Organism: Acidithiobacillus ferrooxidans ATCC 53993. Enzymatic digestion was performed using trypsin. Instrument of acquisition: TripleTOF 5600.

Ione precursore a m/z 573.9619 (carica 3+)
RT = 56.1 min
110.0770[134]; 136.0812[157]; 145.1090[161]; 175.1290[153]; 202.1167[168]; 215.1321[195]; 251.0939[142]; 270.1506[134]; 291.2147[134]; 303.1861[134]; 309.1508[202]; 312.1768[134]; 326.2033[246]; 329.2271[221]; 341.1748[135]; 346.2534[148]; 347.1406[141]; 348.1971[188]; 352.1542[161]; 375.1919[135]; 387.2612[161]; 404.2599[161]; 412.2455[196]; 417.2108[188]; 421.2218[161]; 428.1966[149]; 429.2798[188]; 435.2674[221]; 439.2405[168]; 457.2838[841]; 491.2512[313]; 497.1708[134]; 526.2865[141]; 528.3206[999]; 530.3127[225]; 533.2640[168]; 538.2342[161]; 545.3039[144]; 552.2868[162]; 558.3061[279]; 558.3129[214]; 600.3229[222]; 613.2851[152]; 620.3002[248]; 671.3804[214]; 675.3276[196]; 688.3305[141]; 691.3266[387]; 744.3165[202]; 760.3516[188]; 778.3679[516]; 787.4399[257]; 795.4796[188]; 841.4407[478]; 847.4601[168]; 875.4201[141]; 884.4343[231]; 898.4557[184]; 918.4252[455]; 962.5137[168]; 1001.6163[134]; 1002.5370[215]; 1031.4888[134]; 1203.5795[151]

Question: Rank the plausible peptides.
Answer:
- [iTRAQ4plex]-IAQAPLGM[Oxidation]SAESTQR - firm

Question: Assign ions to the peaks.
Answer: 145.1090 tag ion, 329.2271 b2, 457.2838 b3, 491.2512 y4, 528.3206 b4, 620.3002 y5, 691.3266 y6, 760.3516 y7-H2O, 778.3679 y7, 795.4796 b7